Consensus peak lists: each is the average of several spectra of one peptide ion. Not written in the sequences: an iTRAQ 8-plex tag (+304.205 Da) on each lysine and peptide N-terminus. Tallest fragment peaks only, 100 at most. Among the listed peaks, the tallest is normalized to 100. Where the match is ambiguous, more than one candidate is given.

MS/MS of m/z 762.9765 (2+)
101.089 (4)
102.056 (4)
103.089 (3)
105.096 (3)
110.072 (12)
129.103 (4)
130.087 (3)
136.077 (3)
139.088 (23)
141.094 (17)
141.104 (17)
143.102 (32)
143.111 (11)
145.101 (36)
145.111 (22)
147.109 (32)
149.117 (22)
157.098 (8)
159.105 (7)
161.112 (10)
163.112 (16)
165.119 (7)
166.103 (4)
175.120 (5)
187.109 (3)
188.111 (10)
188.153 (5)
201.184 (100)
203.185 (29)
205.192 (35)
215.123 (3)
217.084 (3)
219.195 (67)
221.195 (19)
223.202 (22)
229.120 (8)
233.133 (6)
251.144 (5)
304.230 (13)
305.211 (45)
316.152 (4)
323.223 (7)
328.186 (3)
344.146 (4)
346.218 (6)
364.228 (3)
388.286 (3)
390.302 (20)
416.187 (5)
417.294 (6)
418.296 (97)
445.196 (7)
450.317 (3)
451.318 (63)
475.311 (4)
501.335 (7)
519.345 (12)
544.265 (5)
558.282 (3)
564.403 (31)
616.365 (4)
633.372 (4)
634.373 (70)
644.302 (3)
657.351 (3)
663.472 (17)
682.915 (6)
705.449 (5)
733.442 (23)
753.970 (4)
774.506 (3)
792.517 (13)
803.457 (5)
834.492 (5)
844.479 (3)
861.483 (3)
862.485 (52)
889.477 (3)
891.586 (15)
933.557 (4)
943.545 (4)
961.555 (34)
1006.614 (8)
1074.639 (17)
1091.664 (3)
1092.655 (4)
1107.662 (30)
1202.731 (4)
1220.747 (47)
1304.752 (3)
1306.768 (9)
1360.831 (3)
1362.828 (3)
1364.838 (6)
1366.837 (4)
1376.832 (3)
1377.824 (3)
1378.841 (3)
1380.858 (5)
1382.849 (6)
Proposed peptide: ITDVEVLK
Reliability: 0.99
Modified residues: only the fixed ones | Chemical formula: C55[13C]14H121N15[15N]2O20 | Theoretical neutral mass: 1523.9384 Da | Source protein: Elongation factor Ts (tsf, P0A6P1) | Residues: 105-112 | Residues whose order the peaks leave open: none
Identified fragments:
  451.318 y1
  564.403 y2
  663.472 y3
  792.517 y4
  891.586 y5
  1006.614 y6
  1107.662 y7
  418.296 b1
  519.345 b2
  634.373 b3
  733.442 b4
  862.485 b5
  961.555 b6
  1074.639 b7
  774.506 y4-H2O
  501.335 b2-H2O
  616.365 b3-H2O
  844.479 b5-H2O
  943.545 b6-H2O
  390.302 a1
  705.449 a4
  834.492 a5
  933.557 a6
  753.970 prec-H2O^2+
  316.152 int TDV
  328.186 int VEV
  344.146 int DVE
  445.196 int TDVE
  102.056 E immonium
  305.211 intact tag

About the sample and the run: The specimen is from Escherichia coli. The fragments were produced by HCD.